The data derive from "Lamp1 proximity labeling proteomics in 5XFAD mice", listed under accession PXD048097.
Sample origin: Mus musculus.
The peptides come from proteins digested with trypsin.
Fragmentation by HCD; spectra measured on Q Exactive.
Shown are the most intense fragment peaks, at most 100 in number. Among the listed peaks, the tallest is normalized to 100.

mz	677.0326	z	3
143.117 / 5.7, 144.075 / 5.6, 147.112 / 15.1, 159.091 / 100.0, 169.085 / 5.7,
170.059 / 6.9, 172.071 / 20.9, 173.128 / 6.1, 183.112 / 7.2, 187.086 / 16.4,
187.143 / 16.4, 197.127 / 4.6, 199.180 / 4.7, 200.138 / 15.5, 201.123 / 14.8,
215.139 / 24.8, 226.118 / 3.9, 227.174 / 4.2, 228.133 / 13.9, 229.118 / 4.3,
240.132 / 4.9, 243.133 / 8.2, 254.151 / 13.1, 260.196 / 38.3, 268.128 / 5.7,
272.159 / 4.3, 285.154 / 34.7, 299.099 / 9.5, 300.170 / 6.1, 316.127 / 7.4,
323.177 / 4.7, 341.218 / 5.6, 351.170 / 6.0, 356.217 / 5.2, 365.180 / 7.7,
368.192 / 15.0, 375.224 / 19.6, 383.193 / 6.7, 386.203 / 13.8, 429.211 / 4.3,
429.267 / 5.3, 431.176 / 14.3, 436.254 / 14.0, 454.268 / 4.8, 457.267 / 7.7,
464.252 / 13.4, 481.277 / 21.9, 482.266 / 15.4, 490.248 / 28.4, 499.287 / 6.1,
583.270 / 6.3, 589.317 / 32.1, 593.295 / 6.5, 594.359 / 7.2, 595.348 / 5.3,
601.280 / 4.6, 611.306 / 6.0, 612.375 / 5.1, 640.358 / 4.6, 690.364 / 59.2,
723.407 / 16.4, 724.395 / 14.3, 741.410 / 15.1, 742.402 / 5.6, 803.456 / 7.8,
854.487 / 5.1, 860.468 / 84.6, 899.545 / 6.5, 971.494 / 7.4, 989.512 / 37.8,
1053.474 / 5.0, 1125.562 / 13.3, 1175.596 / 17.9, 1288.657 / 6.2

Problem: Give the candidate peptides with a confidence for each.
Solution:
- NGLTLIELWEGLTVDDIK (99%)

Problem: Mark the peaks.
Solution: 147.112 -> y1+, 260.196 -> y2+, 375.224 -> y3+, 490.248 -> y4+, 589.317 -> y5+, 690.364 -> y6+, 803.456 -> y7+, 860.468 -> y8+, 989.512 -> y9+, 1175.596 -> y10+, 172.071 -> b2+, 285.154 -> b3+, 386.203 -> b4+, 499.287 -> b5+, 612.375 -> b6+, 741.410 -> b7+, 854.487 -> b8+, 971.494 -> y9-H2O+, 268.128 -> b3-NH3+, 368.192 -> b4-H2O+, 481.277 -> b5-H2O+, 594.359 -> b6-H2O+, 595.348 -> b6-NH3+, 723.407 -> b7-H2O+, 144.075 -> a2+, 173.128 -> internal TV-CO, 183.112 -> internal TV-H2O, 187.143 -> internal LT-CO, 197.127 -> internal LT-H2O, 199.180 -> internal LI-CO, 201.123 -> internal TV, 215.139 -> internal LT, 227.174 -> internal LI, 229.118 -> internal DI, 243.133 -> internal IE, 254.151 -> internal GLT-H2O, 272.159 -> internal GLT, 300.170 -> internal LW, 316.127 -> internal WE, 356.217 -> internal LIE, 429.211 -> internal ELW, 431.176 -> internal TVDD, 457.267 -> internal TLIE, 159.091 -> imm(W)